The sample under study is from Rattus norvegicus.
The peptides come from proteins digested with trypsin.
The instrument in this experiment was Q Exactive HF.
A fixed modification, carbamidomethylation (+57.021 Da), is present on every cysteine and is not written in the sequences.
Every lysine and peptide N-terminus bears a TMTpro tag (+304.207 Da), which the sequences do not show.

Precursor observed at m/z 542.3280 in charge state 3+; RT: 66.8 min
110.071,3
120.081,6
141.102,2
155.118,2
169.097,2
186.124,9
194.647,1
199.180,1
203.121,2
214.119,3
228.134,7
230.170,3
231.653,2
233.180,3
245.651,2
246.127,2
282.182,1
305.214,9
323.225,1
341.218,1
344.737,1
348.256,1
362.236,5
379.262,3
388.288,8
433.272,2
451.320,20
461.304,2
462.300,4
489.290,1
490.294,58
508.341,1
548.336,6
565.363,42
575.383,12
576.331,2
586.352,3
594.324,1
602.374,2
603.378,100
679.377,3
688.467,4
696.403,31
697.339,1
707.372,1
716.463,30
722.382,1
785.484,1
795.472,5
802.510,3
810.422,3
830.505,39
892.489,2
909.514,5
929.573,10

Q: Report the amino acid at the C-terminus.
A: The residue is lysine (K).

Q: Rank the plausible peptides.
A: GQLINVMNK
Match probability: 99%

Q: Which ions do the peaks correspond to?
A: 186.124 internal-NV-CO | 214.119 internal-NV | 228.134 internal-IN | 305.214 intact tag | 341.218 internal-LIN | 362.236 b1 | 451.320 y1 | 462.300 a2 | 490.294 b2 | 548.336 y2-NH3 | 565.363 y2 | 575.383 a3 | 586.352 b3-NH3 | 603.378 b3 | 679.377 y3-NH3 | 688.467 a4 | 696.403 y3 | 716.463 b4 | 795.472 y4 | 802.510 a5 | 830.505 b5 | 892.489 y5-NH3 | 909.514 y5 | 929.573 b6

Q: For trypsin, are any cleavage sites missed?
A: It has none.

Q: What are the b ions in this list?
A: b1, b2, b3, b4, b5 and b6.

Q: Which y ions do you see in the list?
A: y1, y2, y3, y4 and y5.